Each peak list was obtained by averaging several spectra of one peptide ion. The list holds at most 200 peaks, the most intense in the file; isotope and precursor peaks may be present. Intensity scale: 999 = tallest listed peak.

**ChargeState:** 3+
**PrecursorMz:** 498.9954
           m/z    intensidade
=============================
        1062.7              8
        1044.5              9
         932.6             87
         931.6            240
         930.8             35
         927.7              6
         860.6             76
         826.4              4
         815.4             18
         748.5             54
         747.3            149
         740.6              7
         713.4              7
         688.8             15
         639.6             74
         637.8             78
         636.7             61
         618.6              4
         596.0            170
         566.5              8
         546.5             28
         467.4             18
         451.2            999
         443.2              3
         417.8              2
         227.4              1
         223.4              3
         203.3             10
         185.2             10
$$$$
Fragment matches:
| m/z | ion |
|---|---|
| 451.2 | y1 |
| 747.3 | b4 |
| 860.6 | b5 |
| 931.6 | b6 |
| 546.5 | y2-H2O |
| 932.6 | b6 isotope |
Possible identities:
1. (itraq8)-ESLLLALK(itraq8) [99%]
Mods: an iTRAQ 8-plex tag on the N-terminus and an iTRAQ 8-plex tag on K8
Elemental formula: C55[13C]14H123N15[15N]2O18
From protein: Probable plastid-lipid-associated protein 13, chloroplastic (PAP13, Q8S9M1)
Residues: 73-80
Residues the ladder does not order: E1-L4

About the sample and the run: Organism of origin: Arabidopsis thaliana. Method used for fragmentation: CID. Fragment masses are of low resolution, good to about 0.5 m/z.